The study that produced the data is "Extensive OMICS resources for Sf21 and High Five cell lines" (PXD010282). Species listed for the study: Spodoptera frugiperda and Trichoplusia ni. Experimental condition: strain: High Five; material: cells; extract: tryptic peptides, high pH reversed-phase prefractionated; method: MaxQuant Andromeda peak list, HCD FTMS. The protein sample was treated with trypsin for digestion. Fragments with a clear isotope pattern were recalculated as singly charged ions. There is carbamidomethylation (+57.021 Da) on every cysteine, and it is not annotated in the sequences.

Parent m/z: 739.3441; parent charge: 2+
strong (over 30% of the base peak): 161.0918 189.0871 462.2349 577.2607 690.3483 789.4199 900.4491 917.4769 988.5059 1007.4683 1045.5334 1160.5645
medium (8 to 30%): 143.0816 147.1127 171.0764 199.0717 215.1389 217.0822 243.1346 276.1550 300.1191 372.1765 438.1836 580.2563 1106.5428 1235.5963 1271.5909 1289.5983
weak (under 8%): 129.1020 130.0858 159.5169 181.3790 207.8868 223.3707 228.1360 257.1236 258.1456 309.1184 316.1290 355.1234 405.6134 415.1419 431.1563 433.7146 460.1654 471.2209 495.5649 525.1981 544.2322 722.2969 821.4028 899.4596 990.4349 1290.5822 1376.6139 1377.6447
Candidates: {"TSEDGAQVIDWEK": "99%"}
Mods: none | Precursor error: +0.3 ppm | Cleavages seen: 12 of 12 | Species: Trichoplusia ni | Precursor neutral mass: 1476.674 Da | Order not shown by the fragments: none
Marked peaks: 1160.56 [y10]; 690.35 [y5]; 1045.53 [y9]; 577.26 [y4]; 789.42 [y6]; 462.23 [y3]; 917.48 [y7]; 161.09 [a2]; 189.09 [b2]; 900.45 [y7-NH3]; 988.51 [y8]; 171.08 [b2-H2O]; 1289.60 [y11]; 300.12 [b3-H2O]; 276.16 [y2]; 217.08 [internal SE]; 199.07 [internal SE-H2O]; 1271.59 [y11-H2O]; 147.11 [y1]; 899.46 [y7-H2O]; 257.12 [internal GAQ]; 130.09 [y1-NH3]; 415.14 [b4-H2O]; 129.10 [y1-H2O]; 1376.61 [y12]; 258.15 [y2-H2O]; 316.13 [internal WE]; 431.16 [internal DWE]; 228.14 [internal QV]